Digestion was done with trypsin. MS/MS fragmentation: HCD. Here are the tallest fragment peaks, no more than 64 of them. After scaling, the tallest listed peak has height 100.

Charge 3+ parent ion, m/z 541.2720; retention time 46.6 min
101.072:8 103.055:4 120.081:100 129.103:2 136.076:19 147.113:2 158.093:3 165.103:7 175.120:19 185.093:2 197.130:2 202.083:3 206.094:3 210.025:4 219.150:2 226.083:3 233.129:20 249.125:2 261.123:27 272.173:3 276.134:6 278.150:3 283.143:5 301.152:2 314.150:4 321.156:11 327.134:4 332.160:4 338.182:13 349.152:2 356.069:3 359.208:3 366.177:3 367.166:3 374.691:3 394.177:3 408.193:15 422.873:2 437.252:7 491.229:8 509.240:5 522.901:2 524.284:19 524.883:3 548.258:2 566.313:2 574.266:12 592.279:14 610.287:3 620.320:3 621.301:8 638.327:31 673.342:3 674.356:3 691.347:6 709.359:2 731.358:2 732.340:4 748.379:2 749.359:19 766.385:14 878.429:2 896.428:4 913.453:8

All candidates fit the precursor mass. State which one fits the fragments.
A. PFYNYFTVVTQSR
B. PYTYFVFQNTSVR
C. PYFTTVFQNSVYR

C, sequence PYFTTVFQNSVYR.

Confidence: 99%
Annotation: 175.120 = y1, 338.182 = y2, 437.252 = y3, 524.284 = y4, 638.327 = y5, 766.385 = y6, 913.453 = y7, 261.123 = b2, 408.193 = b3, 509.240 = b4, 610.287 = b5, 709.359 = b6, 158.093 = y1-NH3, 321.156 = y2-NH3, 620.320 = y5-H2O, 621.301 = y5-NH3, 748.379 = y6-H2O, 749.359 = y6-NH3, 374.691 = y6-H2O++, 896.428 = y7-NH3, 491.229 = b4-H2O, 592.279 = b5-H2O, 691.347 = b6-H2O, 233.129 = a2, 202.083 = internal NS, 249.125 = internal FT, 276.134 = internal FQ, 283.143 = internal NSV-H2O, 301.152 = internal NSV, 101.072 = imm. Q, 120.081 = imm. F, 136.076 = imm. Y